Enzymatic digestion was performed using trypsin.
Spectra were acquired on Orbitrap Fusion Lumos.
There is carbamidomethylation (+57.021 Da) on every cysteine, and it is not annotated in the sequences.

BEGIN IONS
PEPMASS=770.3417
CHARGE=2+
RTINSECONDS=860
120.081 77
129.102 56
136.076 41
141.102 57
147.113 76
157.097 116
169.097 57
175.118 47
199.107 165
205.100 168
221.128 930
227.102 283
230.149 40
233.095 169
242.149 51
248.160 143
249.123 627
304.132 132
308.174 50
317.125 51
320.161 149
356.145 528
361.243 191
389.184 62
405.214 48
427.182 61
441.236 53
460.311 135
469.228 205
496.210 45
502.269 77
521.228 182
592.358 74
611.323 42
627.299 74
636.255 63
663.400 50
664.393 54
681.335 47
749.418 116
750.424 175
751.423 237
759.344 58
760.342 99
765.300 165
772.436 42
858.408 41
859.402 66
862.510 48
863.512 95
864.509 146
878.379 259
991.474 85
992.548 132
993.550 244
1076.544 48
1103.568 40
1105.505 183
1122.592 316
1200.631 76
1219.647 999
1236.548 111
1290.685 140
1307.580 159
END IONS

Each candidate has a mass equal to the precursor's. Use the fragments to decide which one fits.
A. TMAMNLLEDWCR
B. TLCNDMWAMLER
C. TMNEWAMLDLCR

Final answer: A, TMAMNLLEDWCR. Compare the matched b and y ions: 11 for A, 1 for B and 3 for C.

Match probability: 0.99
Peak identities: y1 +R at 175.12 | y3 +WC at 521.23 | y4 +D at 636.26 | y5 +E at 765.30 | y6 +L at 878.38 | y7 +L at 991.47 | y8 +N at 1105.51 | y9 +M at 1236.55 | y10 +A at 1307.58 | b2 +TM at 233.10 | b3 +A at 304.13 | a2 at 205.10